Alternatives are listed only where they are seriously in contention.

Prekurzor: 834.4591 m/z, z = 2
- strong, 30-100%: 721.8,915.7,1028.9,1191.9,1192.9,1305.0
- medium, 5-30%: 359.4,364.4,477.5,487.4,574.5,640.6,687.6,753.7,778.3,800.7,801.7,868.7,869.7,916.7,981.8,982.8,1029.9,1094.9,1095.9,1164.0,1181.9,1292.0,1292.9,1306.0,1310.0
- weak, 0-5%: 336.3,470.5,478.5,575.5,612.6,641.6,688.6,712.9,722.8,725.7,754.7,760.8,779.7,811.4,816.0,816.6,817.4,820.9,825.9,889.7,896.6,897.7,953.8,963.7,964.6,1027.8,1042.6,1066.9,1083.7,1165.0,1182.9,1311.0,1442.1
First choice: (ac)-ALHLYIDLLSQPSR
Match confidence: 99%
Calculated mass: 1666.9043 Da | Mass error: -0.4 ppm | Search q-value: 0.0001
Matched peaks:
1191.9,y10
1028.9,y9
1305.0,y11
915.7,y8
1192.9,y10 iso1
721.8,y12²⁺
800.7,y7
640.6,b5
477.5,b4
574.5,y5
868.7,b7
364.4,b3
981.8,b8
1094.9,b9
1306.0,y11 iso1
753.7,b6
687.6,y6
1029.9,y9 iso1
1292.0,b11-H2O
1310.0,b11
916.7,y8 iso1
359.4,y3
1181.9,b10
487.4,y4
1095.9,b9 iso1
778.3,y13²⁺
1164.0,b10-H2O
982.8,b8 iso1
801.7,y7 iso1
869.7,b7 iso1
825.9,precursor-H2O²⁺
641.6,b5 iso1
754.7,b6 iso1
1311.0,b11 iso1
1182.9,b10 iso1
575.5,y5 iso1
612.6,a5
478.5,b4 iso1
1066.9,a9
1165.0,b10-H2O iso1
953.8,a8
963.7,b8-H2O
688.6,y6 iso1
725.7,a6
470.5,y4-NH3
1442.1,y12

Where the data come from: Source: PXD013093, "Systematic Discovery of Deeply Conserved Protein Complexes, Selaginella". The analysed material came from Selaginella moellendorffii. The sample: run type: fraction series; material: green tissue; extract: native protein extract, size exclusion chromatography; fraction: SEC fraction 26. Protein cleavage by trypsin. Which instrument? Orbitrap Fusion Lumos. Fragment masses are of low resolution, good to about 0.5 m/z.